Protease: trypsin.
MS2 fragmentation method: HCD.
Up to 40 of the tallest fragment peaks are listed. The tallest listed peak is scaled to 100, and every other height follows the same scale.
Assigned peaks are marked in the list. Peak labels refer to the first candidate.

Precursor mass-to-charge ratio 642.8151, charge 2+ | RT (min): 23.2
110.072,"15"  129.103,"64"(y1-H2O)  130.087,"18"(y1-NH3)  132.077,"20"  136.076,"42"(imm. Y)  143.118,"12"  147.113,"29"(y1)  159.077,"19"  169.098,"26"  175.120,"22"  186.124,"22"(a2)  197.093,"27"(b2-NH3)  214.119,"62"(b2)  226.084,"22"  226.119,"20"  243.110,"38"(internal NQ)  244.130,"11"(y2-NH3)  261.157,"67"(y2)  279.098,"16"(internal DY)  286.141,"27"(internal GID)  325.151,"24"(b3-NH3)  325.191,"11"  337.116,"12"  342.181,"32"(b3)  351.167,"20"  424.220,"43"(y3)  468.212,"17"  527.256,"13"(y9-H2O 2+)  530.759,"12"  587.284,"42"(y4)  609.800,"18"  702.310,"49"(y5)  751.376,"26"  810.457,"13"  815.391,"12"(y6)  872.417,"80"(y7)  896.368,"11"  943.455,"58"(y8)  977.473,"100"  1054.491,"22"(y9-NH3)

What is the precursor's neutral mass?
1283.616 Da, obtained as 2 × (m/z − 1.00728).

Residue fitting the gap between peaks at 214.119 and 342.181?
The spacing of 128.062 matches glutamine (Q), whose residue mass is 128.059.

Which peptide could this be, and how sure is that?
#1 VNQAGIDYYNK	0.99

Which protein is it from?
4-hydroxy-7-methoxy-3-oxo-3,4-dihydro-2H-1,4-benzoxazin-2-yl glucoside beta-D-glucosidase 1a, chloroplastic (GLU1A, Q1XIR9), residues 166 to 176; the same sequence is also encoded elsewhere (other genes: 8).

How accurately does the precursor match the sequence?
We calculate m/z 642.8146, so the error is +0.8 ppm.

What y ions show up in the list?
y1, y2, y3, y4, y5, y6, y7 and y8.